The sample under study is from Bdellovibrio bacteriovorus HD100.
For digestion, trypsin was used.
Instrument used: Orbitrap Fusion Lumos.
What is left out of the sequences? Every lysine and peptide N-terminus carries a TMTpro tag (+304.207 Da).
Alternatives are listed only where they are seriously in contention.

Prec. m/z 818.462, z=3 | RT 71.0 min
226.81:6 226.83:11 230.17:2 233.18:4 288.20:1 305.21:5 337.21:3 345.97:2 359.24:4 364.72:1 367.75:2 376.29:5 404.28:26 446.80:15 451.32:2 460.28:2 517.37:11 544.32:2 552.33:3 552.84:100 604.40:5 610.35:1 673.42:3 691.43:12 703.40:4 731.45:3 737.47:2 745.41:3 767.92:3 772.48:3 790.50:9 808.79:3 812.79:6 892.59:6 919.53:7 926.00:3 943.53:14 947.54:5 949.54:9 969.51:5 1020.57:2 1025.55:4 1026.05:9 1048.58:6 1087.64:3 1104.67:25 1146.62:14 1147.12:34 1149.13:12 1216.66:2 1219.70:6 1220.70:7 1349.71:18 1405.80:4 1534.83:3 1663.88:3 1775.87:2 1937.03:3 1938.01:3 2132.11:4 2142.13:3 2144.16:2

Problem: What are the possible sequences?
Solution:
- VISSVEESVDPDKTAIR | confident

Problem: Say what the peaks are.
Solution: 288.20: y2; 305.21: cleaved tag; 359.24: y3; 376.29: a1; 404.28: b1; 446.80: y5^2; 517.37: b2; 544.32: y7-NH3^2; 552.84: y7^2; 604.40: b3; 610.35: y8^2; 673.42: b4-H2O; 691.43: b4; 703.40: y10^2; 767.92: y11^2; 772.48: b5-H2O; 790.50: b5; 812.79: parent-NH3^3; 892.59: y5; 919.53: b6; 1025.55: y16^2; 1026.05: y16^2 iso1; 1048.58: b7; 1087.64: y7-NH3; 1104.67: y7; 1216.66: b9-H2O; 1219.70: y8; 1220.70: y8 iso1; 1349.71: b10; 1405.80: y10; 1534.83: y11; 1663.88: y12

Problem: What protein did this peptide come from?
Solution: Flagellar M-ring protein (fliF, Q6MHY0), residues 274 to 290.

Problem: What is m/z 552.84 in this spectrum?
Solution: The ion observed at m/z 552.84 is y7^2. It represents the last 7 residues (PDKTAIR), charge 2+.

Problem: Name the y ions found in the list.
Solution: y2, y3, y5, y7, y8, y10, y11, y12 and y16.